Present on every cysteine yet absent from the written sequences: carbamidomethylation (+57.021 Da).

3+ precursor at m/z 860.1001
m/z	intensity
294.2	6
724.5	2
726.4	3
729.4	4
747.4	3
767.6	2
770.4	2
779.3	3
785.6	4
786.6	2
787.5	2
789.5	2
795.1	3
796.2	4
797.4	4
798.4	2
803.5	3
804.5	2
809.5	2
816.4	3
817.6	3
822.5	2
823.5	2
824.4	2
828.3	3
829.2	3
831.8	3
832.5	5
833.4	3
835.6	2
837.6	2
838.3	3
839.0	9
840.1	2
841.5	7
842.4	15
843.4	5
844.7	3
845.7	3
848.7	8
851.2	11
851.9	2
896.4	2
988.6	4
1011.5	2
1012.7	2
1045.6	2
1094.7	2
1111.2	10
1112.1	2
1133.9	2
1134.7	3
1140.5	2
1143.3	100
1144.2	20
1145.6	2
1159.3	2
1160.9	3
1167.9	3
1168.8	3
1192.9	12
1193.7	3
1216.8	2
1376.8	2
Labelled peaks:
726.4: y6
797.4: y7 +A
896.4: y8 +V
1011.5: y9 +D
1140.5: y10 +E
988.6: y17^2
1094.7: y19^2 +VL
1143.3: y20^2 +P
1192.9: y21^2 +V
294.2: b3 +GHV
1159.3: b21^2
1216.8: b22^2 +D
803.5: b8-18
798.4: y7 isotope
Putative IDs:
#1 GHVPVLAFIM[+15.9949]EDLEDVALDHVDK, 0.99
Monoisotopic mass: 2577.2785 Da | Precursor error: -0.0 ppm | Intensity explained: 43% | Backbone bonds with an ion: 11 of 22 | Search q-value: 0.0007 | Observed mass: 2577.278 Da | Residues whose order the peaks leave open: G1-H2, V5-L6, A7-L13, L18-V21

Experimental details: Conditions of this sample: run type: standard; material: synthetic tryptic peptide pool. Spectra from Orbitrap Fusion ETD, fragmentation method CID. Expect fragment mass errors of up to 0.5 m/z. Origin: chemical peptide synthesis.